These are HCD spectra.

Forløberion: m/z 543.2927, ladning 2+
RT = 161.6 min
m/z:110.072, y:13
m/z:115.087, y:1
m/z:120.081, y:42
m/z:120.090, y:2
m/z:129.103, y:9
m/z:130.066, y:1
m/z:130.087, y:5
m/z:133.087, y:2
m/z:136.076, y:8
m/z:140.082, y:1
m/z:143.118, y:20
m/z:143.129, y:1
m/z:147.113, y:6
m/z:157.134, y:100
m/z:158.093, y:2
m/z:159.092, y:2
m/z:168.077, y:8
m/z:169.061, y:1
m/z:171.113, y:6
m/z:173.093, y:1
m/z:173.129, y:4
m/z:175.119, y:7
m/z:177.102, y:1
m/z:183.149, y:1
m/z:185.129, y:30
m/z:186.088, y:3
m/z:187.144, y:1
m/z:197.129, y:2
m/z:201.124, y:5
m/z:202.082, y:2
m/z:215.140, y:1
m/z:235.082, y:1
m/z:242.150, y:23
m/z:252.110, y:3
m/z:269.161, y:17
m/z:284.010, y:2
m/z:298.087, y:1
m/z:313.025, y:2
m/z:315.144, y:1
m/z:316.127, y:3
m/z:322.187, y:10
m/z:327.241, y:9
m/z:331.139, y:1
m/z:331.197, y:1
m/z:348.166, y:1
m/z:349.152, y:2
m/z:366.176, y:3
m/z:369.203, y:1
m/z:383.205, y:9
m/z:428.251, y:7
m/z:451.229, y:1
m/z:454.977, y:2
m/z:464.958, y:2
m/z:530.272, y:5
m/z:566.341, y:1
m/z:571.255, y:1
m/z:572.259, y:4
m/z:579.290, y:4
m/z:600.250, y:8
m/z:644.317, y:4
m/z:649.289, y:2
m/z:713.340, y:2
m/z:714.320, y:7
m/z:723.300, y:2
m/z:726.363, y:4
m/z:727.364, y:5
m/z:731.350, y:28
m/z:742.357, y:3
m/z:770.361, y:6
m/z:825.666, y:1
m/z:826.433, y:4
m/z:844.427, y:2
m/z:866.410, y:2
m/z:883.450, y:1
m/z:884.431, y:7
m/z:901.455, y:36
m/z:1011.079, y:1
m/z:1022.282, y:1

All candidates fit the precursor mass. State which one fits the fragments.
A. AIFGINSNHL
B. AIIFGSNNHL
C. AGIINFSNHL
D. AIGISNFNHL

Option D. Matched ions (b and y): 5 for A, 5 for B, 6 for C and 11 for D.

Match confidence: 99%
Assignments: 269.16 is y2; 383.21 is y3; 530.27 is y4; 644.32 is y5; 731.35 is y6; 366.18 is y6^2; 844.43 is y7; 901.46 is y8; 451.23 is y8^2; 185.13 is b2; 242.15 is b3; 713.34 is y6-H2O; 714.32 is y6-NH3; 883.45 is y8-H2O; 884.43 is y8-NH3; 157.13 is a2; 143.12 is int. IG-CO; 171.11 is int. IG; 173.13 is int. IS-CO; 201.12 is int. IS; 202.08 is int. SN; 252.11 is int. NH; 331.14 is int. SNF-H2O; 349.15 is int. SNF; 110.07 is imm(H); 120.08 is imm(F)